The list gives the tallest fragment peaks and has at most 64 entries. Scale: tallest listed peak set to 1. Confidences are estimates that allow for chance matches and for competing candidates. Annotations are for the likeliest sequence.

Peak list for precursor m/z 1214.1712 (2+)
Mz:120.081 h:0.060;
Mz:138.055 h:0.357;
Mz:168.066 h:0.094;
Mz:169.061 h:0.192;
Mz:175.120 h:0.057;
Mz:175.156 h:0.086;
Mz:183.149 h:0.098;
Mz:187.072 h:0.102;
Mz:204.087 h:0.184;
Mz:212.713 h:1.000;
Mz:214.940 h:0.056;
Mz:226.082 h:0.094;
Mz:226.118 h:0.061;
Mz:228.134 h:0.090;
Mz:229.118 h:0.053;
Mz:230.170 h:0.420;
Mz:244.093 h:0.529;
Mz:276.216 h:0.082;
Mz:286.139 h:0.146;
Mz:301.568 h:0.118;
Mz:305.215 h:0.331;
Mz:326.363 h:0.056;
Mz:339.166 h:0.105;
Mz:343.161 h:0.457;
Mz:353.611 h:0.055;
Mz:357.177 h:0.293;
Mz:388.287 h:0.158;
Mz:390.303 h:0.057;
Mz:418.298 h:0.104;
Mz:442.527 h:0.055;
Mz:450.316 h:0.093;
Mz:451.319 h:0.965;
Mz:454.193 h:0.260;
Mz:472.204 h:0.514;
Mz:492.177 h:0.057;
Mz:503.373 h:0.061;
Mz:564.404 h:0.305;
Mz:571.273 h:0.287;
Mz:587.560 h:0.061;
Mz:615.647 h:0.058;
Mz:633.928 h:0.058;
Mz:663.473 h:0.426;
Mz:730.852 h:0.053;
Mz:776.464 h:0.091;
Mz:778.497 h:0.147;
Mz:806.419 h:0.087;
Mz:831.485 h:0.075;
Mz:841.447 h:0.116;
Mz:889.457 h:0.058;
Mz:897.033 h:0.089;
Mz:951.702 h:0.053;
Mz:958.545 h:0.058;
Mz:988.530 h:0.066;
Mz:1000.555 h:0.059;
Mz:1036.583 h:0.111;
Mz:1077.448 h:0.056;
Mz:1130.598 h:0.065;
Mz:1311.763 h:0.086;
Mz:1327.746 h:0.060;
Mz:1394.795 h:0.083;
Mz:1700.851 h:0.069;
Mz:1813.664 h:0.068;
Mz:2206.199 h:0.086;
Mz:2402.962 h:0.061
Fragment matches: y1 +K(tmtpro) at 451.32, y2 +L at 564.40, y3 +V at 663.47, y4 +D at 778.50, y6 +EE at 1036.58, b2 +(ac)-SG at 187.07, b3 +G at 244.09, b4 +L at 357.18, b5 +D at 472.20, b6 +V at 571.27, b2-H2O at 169.06, b3-H2O at 226.08, b4-H2O at 339.17, b5-H2O at 454.19, b10-CH4SO at 1327.75, int(GGL) at 228.13, int(LD) at 229.12, int(GLD) at 286.14, int(GGLD) at 343.16, int(K(tmtpro)EED) at 806.42, tag ion at 305.22
First choice: (ac)-SGGLDVLQM(ox)K(tmtpro)EEDVLK(tmtpro) [confident, 99%]
Theoretical neutral mass: 2426.3224 Da
Error: +2.3 ppm
Share of listed intensity explained: 53%
Measured neutral mass: 2426.328 Da

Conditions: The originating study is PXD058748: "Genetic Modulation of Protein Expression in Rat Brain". This sample is of Rattus norvegicus origin. Brain proteomes of two parental rat strains and 29 HXB/BXH recombinant inbred strains were profiled by TMT-based proteomics to map genetic regulation of protein expression. Runs are fractions of pooled TMT-labelled samples, so individual strains are mixed within each run. Recorded for this sample: material: whole brain. Peptides were produced with trypsin as the protease. The fragmentation method was HCD, and the measurements were made on Orbitrap Fusion.